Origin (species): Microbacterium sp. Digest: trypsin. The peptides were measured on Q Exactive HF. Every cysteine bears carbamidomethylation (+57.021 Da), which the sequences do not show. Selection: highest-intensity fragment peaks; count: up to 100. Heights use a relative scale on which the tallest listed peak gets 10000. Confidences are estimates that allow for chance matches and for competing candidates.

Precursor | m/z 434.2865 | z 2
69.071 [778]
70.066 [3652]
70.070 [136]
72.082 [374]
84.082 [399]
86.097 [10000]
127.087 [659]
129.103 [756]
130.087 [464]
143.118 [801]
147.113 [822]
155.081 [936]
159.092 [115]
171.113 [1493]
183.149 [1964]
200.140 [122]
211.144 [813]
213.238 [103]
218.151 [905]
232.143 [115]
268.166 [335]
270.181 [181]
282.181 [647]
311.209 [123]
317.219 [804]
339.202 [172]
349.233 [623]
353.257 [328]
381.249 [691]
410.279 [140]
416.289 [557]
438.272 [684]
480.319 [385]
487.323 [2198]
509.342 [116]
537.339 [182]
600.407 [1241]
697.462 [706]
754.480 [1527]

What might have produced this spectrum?
IGPLAVVAK - near certain

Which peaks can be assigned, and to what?
86.097 is imm L/I | 70.066 is imm P | 487.323 is y5 | 183.149 is int(PL-28) | 754.480 is y8 | 171.113 is b2 | 600.407 is y6 | 155.081 is int(GP) | 218.151 is y2 | 147.113 is y1 | 211.144 is int(PL) | 317.219 is y3 | 143.118 is a2 | 129.103 is y1-18 | 697.462 is y7 | 381.249 is b4 | 127.087 is int(GP-28) | 282.181 is int(PLA) | 349.233 is y7^2 | 416.289 is y4 | 130.087 is y1-17 | 84.082 is imm K-17 | 480.319 is int(PLAVV) | 72.082 is imm V | 268.166 is b3 | 353.257 is a4 | 270.181 is int(AVV) | 339.202 is int(GPLA) | 200.140 is y2-18

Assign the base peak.
m/z 86.097 = imm L/I; the immonium ion of leucine or isoleucine.

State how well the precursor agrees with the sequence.
Taking 434.2867 as the calculated m/z, the error equals -0.6 ppm.